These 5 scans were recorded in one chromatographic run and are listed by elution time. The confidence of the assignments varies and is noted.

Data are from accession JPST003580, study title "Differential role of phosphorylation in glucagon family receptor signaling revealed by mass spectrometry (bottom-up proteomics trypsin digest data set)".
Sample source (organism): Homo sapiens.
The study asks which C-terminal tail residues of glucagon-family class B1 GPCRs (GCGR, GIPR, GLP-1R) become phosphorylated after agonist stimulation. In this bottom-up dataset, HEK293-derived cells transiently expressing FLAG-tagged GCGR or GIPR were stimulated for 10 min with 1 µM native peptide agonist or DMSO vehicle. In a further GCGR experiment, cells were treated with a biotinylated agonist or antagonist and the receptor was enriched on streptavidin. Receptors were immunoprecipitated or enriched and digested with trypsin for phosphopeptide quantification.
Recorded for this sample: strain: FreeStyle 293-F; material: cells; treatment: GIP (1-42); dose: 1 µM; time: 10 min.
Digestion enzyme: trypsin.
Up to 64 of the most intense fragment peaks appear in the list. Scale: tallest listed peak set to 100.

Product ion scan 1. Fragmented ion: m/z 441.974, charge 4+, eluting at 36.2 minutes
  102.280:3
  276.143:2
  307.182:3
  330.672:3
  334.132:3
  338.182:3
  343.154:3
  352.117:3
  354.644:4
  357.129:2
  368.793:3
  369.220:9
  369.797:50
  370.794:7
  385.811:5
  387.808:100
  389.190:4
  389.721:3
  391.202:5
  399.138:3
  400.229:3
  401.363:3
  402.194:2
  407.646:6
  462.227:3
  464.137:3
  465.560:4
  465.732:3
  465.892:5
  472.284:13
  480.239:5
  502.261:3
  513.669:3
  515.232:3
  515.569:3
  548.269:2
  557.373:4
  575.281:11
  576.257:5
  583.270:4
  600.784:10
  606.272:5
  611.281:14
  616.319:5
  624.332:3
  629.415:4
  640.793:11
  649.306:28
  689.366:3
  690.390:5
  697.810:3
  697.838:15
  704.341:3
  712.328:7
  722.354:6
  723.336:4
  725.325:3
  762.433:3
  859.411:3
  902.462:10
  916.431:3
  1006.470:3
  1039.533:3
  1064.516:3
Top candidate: VLSAPPH(cam)FHFGQTNR
Reliability: 60%
Could also be: VLSAPPHFH(cam)FGQTNR (prob. 15%); something unlisted (prob. 25%)
Annotation (first sequence):
y5 575.281
y6 722.354
y7 859.411
y8 1006.470
y9^2 600.784
y10^2 649.306
y11^2 697.838
y11^3 465.560
y6-H2O 704.341
y10-NH3^2 640.793
int. PPH(cam) 389.190
int. PH(cam)FHF 723.336
y11^3 13C 465.892

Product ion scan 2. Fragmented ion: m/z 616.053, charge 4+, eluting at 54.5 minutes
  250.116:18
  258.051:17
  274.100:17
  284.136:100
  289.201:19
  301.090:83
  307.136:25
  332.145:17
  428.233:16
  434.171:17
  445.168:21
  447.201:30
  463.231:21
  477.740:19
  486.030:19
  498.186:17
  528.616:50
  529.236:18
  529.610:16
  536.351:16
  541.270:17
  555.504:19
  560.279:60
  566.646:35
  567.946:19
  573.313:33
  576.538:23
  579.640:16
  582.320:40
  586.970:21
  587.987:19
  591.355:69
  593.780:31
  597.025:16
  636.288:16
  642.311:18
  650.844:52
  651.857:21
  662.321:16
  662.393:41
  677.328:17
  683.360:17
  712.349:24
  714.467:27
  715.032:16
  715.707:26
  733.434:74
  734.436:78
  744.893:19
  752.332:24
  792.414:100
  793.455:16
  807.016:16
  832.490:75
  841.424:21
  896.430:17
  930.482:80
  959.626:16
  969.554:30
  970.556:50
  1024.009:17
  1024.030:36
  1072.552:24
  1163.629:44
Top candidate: ASC(cam)PWYLPWHH(cam)HVAAGFVLR
Reliability: 65%
Could also be: ASC(cam)PWYLPWHHH(cam)VAAGFVLR (prob. 5%); something unlisted (prob. 30%)
Annotation (first sequence):
y5 591.355
y6 662.393
y7 733.434
y8 832.490
y9 969.554
y10 1163.629
y10^2 582.320
y11^2 650.844
y13^2 792.414
y13^3 528.616
y15^2 930.482
y17^3 715.032
y18^4 576.538
b3-H2O 301.090
int. PWY 447.201
int. WYL 463.231
int. PWYL 560.279
int. PWHH(cam)H 752.332

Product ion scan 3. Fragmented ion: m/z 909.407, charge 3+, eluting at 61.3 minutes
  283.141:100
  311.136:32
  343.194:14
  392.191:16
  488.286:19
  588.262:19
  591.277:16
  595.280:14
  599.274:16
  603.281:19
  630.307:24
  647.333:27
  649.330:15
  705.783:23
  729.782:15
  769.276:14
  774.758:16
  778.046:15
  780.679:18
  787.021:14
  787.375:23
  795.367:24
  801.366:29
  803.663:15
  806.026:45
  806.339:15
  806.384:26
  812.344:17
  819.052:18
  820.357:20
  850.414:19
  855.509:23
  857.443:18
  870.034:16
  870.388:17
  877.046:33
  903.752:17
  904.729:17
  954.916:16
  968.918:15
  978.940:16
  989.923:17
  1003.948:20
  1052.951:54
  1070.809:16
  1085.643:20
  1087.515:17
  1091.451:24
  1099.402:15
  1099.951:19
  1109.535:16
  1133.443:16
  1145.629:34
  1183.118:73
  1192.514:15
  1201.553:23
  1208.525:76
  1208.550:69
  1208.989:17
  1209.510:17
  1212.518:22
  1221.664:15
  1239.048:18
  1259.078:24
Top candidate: no peptide assigned

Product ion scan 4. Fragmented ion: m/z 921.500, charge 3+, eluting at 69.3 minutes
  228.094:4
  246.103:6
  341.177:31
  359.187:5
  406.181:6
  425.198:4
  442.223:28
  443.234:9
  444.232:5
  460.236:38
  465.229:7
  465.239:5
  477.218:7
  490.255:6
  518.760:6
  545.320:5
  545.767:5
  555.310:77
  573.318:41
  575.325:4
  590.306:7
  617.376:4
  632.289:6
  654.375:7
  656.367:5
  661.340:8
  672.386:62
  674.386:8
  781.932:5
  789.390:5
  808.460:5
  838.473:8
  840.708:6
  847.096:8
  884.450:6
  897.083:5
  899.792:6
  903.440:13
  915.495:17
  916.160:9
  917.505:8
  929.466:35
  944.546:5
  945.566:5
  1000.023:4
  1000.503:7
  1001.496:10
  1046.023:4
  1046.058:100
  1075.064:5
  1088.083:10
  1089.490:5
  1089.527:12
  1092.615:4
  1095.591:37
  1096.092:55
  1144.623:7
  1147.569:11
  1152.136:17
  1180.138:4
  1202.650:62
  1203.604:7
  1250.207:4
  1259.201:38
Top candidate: (cam)-STLTLVPLLGVHEVVFAPVTEEQAR
Reliability: 40%
Could also be: something unlisted (prob. 60%)
Annotation:
y5 632.289
y8 929.466
y8^2 465.239
y9 1000.503
y10 1147.569
y16^2 884.450
y19^2 1046.058
y20^2 1095.591
y21^2 1152.136
y22^2 1202.650
b2 246.103
b3 359.187
b4 460.236
b5 573.318
b6 672.386
b15^2 808.460
b17^2 917.505
b23^2 1259.201
y23-H2O^2 1250.207
b2-H2O 228.094
b3-H2O 341.177
b4-H2O 442.223
b5-H2O 555.310
b6-H2O 654.375
prec-H2O^3 915.495
int. PLLGVH 617.376
y20^2 13C 1096.092

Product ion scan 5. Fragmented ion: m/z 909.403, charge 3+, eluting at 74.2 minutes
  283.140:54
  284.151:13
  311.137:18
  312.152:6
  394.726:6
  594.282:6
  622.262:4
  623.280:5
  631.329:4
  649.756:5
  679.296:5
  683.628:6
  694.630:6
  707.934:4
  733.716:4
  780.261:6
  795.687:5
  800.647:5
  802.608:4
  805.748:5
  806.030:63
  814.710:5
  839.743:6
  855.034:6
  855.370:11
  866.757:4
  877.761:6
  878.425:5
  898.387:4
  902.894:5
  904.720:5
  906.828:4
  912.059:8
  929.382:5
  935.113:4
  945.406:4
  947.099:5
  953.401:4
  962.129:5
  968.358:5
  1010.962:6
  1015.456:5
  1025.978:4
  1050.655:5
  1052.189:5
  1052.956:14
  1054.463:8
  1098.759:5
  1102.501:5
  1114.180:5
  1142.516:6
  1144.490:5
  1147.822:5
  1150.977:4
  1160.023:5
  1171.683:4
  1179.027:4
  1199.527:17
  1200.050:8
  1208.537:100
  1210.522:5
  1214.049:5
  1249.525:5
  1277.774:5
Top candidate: no peptide assigned